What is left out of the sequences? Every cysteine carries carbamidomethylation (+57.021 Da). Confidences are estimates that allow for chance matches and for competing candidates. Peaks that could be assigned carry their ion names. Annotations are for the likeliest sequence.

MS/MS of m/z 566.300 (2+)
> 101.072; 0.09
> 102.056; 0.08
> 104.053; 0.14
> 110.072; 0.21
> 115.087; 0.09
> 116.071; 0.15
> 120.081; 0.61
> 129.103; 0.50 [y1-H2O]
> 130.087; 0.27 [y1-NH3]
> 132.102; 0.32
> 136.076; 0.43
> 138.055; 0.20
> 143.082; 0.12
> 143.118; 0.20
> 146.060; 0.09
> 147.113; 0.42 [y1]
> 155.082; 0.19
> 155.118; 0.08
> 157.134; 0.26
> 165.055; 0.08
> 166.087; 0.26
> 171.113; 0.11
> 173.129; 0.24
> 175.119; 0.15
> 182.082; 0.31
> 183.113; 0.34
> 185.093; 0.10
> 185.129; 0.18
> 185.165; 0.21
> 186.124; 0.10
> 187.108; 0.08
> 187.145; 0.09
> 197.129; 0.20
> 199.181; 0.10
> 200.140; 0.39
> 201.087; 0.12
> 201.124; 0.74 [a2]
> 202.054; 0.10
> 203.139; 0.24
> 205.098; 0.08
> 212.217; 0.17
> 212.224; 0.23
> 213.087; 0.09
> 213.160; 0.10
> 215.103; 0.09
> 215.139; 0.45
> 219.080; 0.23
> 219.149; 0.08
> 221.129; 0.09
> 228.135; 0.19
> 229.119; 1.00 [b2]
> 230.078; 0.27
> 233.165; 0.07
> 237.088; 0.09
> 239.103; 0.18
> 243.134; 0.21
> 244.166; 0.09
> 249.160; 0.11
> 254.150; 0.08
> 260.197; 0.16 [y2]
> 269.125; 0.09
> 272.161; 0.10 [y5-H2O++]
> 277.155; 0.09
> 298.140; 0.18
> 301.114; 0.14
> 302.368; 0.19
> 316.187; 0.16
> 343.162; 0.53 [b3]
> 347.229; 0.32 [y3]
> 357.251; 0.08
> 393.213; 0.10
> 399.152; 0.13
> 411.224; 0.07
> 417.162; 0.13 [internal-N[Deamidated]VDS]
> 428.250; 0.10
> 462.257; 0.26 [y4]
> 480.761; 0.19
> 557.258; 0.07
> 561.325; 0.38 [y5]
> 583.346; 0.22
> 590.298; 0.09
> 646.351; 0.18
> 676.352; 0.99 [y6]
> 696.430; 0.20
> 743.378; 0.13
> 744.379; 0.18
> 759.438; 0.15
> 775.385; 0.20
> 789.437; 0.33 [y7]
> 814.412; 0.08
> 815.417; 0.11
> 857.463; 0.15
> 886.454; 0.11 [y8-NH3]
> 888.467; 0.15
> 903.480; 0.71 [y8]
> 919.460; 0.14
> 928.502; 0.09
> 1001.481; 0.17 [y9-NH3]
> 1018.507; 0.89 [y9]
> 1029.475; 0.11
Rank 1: IDNIN[Deamidated]VDSIK (prob. 0.99)
Modifications: deamidation on N5
Formula: C48H82N12O19
Monoisotopic mass: 1130.5819 Da
Backbone bonds with an ion: 9 of 9
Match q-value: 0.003
Measured neutral mass: 1130.585 Da

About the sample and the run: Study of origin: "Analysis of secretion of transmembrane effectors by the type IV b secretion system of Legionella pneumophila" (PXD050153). The material is from Legionella pneumophila. The sample was digested using trypsin. MS/MS on Q Exactive, fragmentation by HCD.